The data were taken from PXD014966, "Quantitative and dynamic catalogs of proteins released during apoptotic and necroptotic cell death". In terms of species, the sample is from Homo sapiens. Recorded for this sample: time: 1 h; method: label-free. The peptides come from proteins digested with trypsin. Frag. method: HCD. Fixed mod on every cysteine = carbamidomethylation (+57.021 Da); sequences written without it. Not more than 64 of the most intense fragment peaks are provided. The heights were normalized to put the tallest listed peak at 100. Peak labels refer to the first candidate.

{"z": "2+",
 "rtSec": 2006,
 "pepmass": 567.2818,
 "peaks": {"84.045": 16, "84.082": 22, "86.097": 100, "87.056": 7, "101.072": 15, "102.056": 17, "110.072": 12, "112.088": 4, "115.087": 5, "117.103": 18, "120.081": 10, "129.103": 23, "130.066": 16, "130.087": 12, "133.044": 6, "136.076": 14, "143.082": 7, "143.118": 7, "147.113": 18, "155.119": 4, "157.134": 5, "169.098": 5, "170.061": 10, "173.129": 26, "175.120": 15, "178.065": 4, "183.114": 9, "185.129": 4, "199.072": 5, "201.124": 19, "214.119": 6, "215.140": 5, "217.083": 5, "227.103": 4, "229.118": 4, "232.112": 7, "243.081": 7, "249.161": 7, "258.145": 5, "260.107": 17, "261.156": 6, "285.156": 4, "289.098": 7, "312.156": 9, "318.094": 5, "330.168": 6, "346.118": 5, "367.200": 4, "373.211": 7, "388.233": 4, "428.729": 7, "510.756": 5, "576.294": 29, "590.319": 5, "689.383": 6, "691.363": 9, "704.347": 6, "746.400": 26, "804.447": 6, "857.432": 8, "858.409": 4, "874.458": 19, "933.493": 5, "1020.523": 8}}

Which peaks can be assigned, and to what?
175.120,y1+
388.233,y3+
576.294,y5+
689.383,y6+
746.400,y7+
874.458,y8+
260.107,b2+
857.432,y8-NH3+
232.112,a2+
346.118,int(CQG)
84.045,immonium Q-NH3
86.097,immonium L/I
87.056,immonium N
101.072,immonium Q
112.088,immonium R-NH3
133.044,immonium C(cam)

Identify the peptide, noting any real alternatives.
VCQGIGMVNR (99%)

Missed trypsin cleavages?
The peptide contains none.

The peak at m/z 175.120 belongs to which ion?
You are looking at y1+ at m/z 175.120, which corresponds to the last residue (R), charge 1+.

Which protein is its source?
Peptidyl-prolyl cis-trans isomerase-like 1 (PPIL1, Q9Y3C6), residues 132 to 141.